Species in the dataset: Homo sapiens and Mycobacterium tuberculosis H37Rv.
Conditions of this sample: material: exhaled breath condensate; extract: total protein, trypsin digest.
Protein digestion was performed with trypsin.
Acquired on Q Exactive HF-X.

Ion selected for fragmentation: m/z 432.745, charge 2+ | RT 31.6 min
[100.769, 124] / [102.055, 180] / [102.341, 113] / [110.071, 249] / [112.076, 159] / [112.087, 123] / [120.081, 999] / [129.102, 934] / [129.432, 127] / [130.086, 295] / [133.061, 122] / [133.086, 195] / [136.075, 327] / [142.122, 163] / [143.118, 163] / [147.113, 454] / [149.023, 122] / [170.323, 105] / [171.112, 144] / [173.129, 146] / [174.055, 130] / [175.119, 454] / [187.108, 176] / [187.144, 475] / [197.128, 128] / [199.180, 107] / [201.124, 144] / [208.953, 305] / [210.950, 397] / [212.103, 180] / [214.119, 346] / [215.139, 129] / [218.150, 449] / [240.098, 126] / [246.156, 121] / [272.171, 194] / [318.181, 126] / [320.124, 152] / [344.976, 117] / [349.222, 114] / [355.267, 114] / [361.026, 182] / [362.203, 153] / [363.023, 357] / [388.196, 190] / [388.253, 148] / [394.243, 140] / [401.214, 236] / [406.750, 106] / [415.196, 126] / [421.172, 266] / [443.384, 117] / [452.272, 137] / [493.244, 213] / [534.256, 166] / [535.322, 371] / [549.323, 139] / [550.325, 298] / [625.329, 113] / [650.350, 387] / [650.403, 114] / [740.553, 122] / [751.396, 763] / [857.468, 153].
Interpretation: ITDFGIAK - low; ITDFGLAK - low
The I/L forms fit the peaks equally well.
Neutral mass: 863.475 Da
Matched peaks under the best match: 120.081 -> imm. F; 129.102 -> y1-H2O; 130.086 -> y1-NH3; 147.113 -> y1; 187.144 -> a2; 197.128 -> b2-H2O; 201.124 -> y2-NH3; 215.139 -> b2; 218.150 -> y2; 318.181 -> int. FGI; 320.124 -> int. DFG; 388.253 -> y4; 421.172 -> int. TDFG; 534.256 -> b5; 535.322 -> y5; 650.350 -> y6; 751.396 -> y7